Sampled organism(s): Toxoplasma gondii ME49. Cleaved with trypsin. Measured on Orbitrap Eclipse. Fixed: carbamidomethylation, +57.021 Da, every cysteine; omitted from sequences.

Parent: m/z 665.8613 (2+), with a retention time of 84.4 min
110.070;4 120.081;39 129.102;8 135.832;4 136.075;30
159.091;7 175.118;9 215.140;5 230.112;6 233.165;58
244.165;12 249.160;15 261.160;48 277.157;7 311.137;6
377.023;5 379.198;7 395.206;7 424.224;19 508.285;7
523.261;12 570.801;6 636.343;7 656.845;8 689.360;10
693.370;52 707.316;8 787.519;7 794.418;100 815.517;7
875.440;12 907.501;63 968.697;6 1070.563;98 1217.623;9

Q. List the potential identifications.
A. LFYLTGLQYGR
ID confidence: 99%
Next best: nothing close

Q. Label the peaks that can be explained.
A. {"120.081": "imm F", "136.075": "imm Y", "175.118": "y1", "215.140": "internal LT", "233.165": "a2", "249.160": "internal YL-CO", "261.160": "b2", "277.157": "internal YL", "311.137": "internal FY", "395.206": "y3", "424.224": "b3", "523.261": "y4", "636.343": "y5", "656.845": "parent-H2O(2+)", "693.370": "y6", "794.418": "y7", "907.501": "y8", "1070.563": "y9", "1217.623": "y10"}

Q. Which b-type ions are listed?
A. b2 and b3.

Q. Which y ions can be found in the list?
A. y1, y3, y4, y5, y6, y7, y8, y9 and y10.

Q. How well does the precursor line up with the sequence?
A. The theoretical m/z is 665.8613, which gives an error of -0.1 ppm.